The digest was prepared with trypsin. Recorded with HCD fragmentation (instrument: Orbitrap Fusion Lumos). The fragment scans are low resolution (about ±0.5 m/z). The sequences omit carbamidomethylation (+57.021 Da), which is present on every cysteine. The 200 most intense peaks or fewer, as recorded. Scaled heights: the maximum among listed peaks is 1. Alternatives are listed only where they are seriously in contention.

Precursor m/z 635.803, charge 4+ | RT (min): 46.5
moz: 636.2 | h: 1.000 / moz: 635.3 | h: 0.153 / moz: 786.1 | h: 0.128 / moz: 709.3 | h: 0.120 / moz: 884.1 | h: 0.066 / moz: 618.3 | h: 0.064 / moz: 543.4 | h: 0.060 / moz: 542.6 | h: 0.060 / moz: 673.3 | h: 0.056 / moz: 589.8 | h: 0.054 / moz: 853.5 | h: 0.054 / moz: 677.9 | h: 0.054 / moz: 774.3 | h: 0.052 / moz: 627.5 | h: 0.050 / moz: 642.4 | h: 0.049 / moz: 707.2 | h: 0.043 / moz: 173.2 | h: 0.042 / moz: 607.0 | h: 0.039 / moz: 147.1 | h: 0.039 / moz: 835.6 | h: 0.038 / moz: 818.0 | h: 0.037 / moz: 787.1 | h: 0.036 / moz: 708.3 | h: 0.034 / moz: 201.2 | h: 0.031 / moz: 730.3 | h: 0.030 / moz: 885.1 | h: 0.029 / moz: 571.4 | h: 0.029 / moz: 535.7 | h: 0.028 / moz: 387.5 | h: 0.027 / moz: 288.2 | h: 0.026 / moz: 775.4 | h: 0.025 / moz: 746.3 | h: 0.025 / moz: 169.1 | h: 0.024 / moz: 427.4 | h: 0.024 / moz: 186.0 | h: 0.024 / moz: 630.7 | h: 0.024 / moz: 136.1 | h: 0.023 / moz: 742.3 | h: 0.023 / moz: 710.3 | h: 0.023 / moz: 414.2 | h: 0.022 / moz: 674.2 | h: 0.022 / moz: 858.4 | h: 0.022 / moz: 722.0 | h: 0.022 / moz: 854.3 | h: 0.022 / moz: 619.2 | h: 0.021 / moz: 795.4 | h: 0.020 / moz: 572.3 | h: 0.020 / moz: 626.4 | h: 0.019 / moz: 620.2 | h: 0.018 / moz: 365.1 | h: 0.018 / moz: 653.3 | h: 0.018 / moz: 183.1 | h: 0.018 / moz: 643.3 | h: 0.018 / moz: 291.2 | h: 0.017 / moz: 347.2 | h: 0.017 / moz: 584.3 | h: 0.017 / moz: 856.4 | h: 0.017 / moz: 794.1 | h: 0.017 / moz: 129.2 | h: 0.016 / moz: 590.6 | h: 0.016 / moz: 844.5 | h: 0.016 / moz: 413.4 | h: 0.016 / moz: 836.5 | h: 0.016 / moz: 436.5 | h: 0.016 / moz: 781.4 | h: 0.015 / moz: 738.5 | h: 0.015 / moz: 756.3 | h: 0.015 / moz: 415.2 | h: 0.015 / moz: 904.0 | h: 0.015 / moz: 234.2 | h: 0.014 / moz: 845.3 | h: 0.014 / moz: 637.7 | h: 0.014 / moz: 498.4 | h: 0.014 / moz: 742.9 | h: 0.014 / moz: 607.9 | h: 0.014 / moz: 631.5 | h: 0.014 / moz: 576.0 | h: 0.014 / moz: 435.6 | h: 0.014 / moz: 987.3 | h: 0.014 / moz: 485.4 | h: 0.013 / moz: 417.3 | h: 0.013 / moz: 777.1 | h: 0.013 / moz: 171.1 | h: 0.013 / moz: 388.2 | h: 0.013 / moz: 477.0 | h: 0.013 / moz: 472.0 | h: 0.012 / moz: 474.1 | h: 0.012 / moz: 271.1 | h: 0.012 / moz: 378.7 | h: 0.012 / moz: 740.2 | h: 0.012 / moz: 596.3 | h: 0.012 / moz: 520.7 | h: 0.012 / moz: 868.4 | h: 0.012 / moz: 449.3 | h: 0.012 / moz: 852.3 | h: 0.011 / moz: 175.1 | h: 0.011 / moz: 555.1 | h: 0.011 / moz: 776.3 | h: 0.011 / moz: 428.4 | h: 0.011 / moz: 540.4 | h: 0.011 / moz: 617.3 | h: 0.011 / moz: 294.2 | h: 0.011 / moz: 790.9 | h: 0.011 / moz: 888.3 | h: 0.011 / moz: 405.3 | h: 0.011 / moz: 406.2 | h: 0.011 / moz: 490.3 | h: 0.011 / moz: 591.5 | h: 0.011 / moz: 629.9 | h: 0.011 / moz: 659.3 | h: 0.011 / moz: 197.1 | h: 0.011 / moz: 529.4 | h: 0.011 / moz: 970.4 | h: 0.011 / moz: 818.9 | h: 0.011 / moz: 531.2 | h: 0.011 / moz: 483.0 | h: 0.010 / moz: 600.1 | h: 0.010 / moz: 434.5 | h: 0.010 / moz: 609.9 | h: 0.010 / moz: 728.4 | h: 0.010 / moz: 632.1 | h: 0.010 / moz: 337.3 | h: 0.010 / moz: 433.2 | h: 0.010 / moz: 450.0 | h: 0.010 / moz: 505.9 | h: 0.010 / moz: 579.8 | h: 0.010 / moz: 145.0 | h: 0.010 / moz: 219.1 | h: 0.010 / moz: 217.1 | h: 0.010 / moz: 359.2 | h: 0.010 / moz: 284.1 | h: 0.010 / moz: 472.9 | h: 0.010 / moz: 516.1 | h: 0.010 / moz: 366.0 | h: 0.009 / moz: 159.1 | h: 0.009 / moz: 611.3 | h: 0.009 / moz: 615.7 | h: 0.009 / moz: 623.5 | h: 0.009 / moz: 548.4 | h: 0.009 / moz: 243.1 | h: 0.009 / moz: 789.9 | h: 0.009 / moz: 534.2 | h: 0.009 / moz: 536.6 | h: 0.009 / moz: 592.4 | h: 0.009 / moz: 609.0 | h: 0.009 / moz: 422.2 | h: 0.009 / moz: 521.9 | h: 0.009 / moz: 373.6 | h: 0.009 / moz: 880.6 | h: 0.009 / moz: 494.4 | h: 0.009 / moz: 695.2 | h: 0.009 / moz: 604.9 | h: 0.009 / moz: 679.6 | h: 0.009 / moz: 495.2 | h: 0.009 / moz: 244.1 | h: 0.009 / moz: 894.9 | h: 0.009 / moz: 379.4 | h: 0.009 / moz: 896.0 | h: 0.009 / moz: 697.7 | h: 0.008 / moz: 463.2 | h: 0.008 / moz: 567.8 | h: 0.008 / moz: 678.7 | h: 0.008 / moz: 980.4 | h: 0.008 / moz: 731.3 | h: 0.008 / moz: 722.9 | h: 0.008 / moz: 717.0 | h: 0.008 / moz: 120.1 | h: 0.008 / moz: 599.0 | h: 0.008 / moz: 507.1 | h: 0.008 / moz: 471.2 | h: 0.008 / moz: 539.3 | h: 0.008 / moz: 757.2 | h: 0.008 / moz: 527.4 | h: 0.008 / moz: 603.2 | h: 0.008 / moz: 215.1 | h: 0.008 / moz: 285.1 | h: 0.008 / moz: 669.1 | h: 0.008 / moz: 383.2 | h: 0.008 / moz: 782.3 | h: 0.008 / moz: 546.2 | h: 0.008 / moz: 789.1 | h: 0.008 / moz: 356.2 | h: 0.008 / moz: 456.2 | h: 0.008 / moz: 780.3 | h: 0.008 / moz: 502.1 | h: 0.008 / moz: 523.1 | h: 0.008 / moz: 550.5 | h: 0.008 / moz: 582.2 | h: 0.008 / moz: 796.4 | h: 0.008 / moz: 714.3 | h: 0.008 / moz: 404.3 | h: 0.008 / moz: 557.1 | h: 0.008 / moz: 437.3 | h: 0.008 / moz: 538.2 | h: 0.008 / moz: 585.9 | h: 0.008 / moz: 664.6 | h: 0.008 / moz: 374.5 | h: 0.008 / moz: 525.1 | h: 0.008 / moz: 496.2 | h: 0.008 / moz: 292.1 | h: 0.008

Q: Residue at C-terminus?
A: K (lysine).

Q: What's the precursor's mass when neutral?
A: The m/z less the proton mass (1.00728), all multiplied by 4, is 2539.183 Da.

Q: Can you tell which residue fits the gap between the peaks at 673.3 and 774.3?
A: The gap equals 101.0 and corresponds to threonine (T), which has a residue mass of 101.0.

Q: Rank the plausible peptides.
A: MRPSSNTPVSEAAAASDSKGTSSSSK
Conf.: confident

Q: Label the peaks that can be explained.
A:
y1+: 147.1
y2+: 234.2
b2+: 288.2
y19+++: 589.8
y6+: 596.3
y13++: 607.0
y14++: 642.4
y7+: 653.3
b6+: 673.3
b6+ isotope: 674.2
y15++: 677.9
y16++: 742.3
b7+: 774.3
b7+ isotope: 775.4
y8+: 781.4
y8+ isotope: 782.3
y17++: 786.1
y18++: 835.6
b8-H2O+: 853.5
y9+: 868.4
y19++: 884.1
b9+: 970.4

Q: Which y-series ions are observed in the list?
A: y1, y2, y6, y7, y8, y9, y13, y14, y15, y16, y17, y18 and y19.

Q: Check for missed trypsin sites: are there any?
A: 1 skipped, after K19.

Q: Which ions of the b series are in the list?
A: b2, b6, b7 and b9.